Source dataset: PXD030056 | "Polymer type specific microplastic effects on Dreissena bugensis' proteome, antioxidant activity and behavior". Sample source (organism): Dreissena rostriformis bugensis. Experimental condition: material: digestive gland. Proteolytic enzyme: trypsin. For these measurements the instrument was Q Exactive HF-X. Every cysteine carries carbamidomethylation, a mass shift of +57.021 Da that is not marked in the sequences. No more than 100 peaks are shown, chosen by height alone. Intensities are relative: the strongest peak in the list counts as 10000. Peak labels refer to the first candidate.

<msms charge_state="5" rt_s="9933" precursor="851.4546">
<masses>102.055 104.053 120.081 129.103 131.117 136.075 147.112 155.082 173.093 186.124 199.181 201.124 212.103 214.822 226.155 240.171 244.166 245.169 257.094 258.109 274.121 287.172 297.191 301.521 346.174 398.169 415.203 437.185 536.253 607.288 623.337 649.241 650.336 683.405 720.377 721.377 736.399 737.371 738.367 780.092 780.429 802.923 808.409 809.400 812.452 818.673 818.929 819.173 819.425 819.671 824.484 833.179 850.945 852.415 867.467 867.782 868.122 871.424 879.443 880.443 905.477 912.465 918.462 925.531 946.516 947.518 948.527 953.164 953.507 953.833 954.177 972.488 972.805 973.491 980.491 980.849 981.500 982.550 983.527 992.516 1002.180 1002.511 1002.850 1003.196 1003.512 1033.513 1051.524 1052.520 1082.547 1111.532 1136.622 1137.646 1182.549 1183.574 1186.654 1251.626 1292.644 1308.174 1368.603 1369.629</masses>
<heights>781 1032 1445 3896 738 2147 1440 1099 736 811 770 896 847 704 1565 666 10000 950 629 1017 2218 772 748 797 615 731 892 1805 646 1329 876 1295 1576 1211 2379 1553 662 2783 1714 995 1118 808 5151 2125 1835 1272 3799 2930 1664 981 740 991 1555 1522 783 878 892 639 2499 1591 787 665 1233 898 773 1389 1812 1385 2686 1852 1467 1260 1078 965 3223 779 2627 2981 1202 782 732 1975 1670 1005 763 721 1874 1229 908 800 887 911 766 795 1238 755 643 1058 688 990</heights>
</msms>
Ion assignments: y1 at 147.112, y2 at 244.166, y10 2+ at 623.337, y20 3+ at 780.092, y22 3+ at 867.467, y25 3+ at 953.164, y26 3+ at 1002.180, b3 at 287.172, b7 at 683.405, b8 at 812.452, b9 at 925.531, b10 at 982.550, b12 at 1136.622, y1-H2O at 129.103, y2-H2O at 226.155, y11-NH3 2+ at 650.336, b17-NH3 2+ at 818.929, internal GPG at 212.103, internal PGIM(ox) at 415.203, immonium E at 102.055, immonium M at 104.053, immonium F at 120.081, immonium Y at 136.075, y2 isotope at 245.169, y20 3+ isotope at 780.429, b17-NH3 2+ isotope at 819.425, y25 3+ isotope at 953.507, y25 3+ 2nd isotope at 953.833, y26 3+ isotope at 1002.511, y26 3+ 2nd isotope at 1002.850
Top hit: TGKPLSVELGPGIM(ox)GSIFDGIQRPLEDIAHLM(ox)QSIYIPK (confidence 0.90)
Calculated monoisotopic mass: 4252.2276 Da | Precursor mass error: +2.1 ppm | Matched intensity: 39% | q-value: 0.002 | Stretches of unproven order: T1-K3, P4-V7, P11-G12, G15-I17, F18-D19, G20-A29, H30-I37
Likely co-fragmented peptide: LCYVALDFEQEMATAASSSSLEK (3+), giving b2 at 274.121, b3 at 437.185, b4 at 536.253, b5 at 607.288, b6 at 720.377, y7 at 737.371, y8 at 808.409, y9 at 879.443, y10 at 980.491, y11 at 1051.524